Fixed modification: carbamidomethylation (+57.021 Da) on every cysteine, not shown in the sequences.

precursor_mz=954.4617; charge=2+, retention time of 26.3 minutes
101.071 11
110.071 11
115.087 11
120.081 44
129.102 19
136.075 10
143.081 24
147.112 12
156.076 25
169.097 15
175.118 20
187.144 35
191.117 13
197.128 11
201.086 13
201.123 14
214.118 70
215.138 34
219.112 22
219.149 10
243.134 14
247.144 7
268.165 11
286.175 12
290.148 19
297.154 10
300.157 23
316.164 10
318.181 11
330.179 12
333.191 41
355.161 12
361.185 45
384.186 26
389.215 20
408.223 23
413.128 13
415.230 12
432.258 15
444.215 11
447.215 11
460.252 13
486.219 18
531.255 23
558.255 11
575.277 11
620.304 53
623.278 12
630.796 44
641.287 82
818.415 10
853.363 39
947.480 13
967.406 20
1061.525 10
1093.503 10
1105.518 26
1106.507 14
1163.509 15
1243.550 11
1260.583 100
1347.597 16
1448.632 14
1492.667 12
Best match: AAAFVTSPPVNPDPTTADH
Probability correct: 99%
Theoretical neutral mass: 1906.9061 Da | Share of listed intensity explained: 64% | Bonds covered: 10 of 18 | Source protein: Dihydropyrimidinase-related protein 4 (DPYSL4, O14531) | Residues: 298-316 | Protein's organism: Homo sapiens | Neutral mass: 1906.909 Da
Fragment assignments:
m/z 1260.583: y12
m/z 641.287: y6
m/z 214.118: b3
m/z 620.304: internal PPVNPD
m/z 361.185: b4
m/z 120.081: imm. F
m/z 630.796: y12++
m/z 333.191: a4
m/z 853.363: y8
m/z 156.076: y1
m/z 143.081: b2
m/z 300.157: internal PTT
m/z 408.223: internal PPVN
m/z 219.112: internal AF
m/z 389.215: internal AAFV
m/z 967.406: y9
m/z 290.148: internal AAF
m/z 486.219: internal PTTAD
m/z 1347.597: y13
m/z 432.258: a5
m/z 201.123: internal VT
m/z 460.252: b5
m/z 191.117: internal AF-CO
m/z 623.278: y6-H2O
m/z 197.128: internal PV
m/z 318.181: internal AFV
m/z 1243.550: y12-NH3
m/z 110.071: imm. H
m/z 115.087: a2
m/z 219.149: internal FV-CO
m/z 247.144: internal FV

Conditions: The sample was sourced from Homo sapiens. Sample conditions: run type: fraction series; material: post-mortem brain tissue; clinical group: dementia; fraction: ERLIC fraction 13. Fragmentation: HCD.